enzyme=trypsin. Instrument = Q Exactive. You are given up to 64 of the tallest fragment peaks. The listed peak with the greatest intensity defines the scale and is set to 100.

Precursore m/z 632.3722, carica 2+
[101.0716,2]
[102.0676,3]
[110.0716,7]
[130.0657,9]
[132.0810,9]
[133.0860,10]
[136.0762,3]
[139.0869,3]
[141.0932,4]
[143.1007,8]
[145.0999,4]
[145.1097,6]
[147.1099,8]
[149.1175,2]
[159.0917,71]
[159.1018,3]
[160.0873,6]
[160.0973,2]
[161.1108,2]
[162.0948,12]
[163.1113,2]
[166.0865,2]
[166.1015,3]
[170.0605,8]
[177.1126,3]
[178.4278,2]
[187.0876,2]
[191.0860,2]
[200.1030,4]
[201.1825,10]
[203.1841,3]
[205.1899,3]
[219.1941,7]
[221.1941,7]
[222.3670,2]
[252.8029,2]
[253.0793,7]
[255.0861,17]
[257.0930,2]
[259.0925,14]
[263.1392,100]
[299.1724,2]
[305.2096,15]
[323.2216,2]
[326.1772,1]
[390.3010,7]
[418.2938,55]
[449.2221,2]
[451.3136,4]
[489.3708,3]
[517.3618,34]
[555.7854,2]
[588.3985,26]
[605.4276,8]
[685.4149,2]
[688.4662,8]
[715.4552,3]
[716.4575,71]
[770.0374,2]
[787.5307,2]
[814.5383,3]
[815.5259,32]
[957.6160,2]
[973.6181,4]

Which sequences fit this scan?
(+304.21)-IVAQVWPF
Confidence in the match: very strong, 99%
Could also be: none

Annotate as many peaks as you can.
263.1392 (y2) | 716.4575 (b4) | 159.0917 (imm W) | 418.2938 (b1) | 517.3618 (b2) | 815.5259 (b5) | 588.3985 (b3) | 305.2096 (whole tag) | 688.4662 (a4) | 390.3010 (a1) | 200.1030 (internal AQ) | 489.3708 (a2) | 101.0716 (imm Q) | 166.0865 (y1) | 449.2221 (y3) | 299.1724 (internal VAQ) | 787.5307 (a5) | 160.0973 (imm W isotope)

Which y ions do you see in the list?
y1, y2 and y3.

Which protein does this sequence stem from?
Extended synaptotagmin-1 (ESYT1, Q9BSJ8), residues 145 to 152.

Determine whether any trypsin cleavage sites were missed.
Missed sites: 0.